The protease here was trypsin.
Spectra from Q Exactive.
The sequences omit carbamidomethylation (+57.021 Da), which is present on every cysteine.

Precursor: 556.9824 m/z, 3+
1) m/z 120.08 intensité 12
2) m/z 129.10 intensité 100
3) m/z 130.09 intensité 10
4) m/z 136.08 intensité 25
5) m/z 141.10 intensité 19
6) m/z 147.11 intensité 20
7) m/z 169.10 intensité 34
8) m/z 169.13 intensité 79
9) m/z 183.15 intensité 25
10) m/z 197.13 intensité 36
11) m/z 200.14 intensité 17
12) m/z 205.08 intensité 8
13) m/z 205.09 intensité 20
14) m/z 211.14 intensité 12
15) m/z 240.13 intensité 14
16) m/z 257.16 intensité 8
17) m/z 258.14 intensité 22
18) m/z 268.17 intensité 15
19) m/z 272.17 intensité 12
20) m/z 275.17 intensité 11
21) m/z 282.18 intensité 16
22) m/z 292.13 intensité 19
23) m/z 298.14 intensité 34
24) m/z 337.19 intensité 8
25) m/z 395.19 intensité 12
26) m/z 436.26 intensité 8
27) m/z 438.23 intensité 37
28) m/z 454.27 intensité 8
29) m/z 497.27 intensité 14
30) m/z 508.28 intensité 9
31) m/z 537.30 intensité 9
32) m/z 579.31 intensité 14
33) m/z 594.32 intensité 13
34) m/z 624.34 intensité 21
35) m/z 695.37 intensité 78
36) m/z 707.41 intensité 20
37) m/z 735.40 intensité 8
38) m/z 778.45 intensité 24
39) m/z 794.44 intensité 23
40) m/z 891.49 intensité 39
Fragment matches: {"129.10": "y1-H2O", "130.09": "y1-NH3", "136.08": "imm(Y)", "141.10": "PA-CO internal", "147.11": "y1", "169.10": "PA internal", "169.13": "PV-CO internal", "183.15": "PI-CO internal", "197.13": "PV internal", "200.14": "b2", "211.14": "PI internal", "240.13": "b5-H2O++", "257.16": "y2-H2O", "258.14": "y2-NH3", "268.17": "APV internal", "275.17": "y2", "282.18": "PIA internal", "292.13": "YQ internal", "298.14": "PAE internal", "395.19": "PAEP internal", "438.23": "y3", "454.27": "PVASV internal", "497.27": "b5", "508.28": "PAEPI internal", "537.30": "y4", "579.31": "PAEPIA internal", "594.32": "b6", "624.34": "y5", "695.37": "y6", "707.41": "b7", "735.40": "y14++", "778.45": "b8", "794.44": "y7", "891.49": "y8"}
Proposed peptides:
1. AKPAEPIAPVASVYQK | 99%
Calculated monoisotopic mass: 1667.9247 Da; Precursor mass error: +0.4 ppm; Explained intensity: 93%; Bonds covered: 12 of 15; Order taken from the database: A1-K2, P3-E5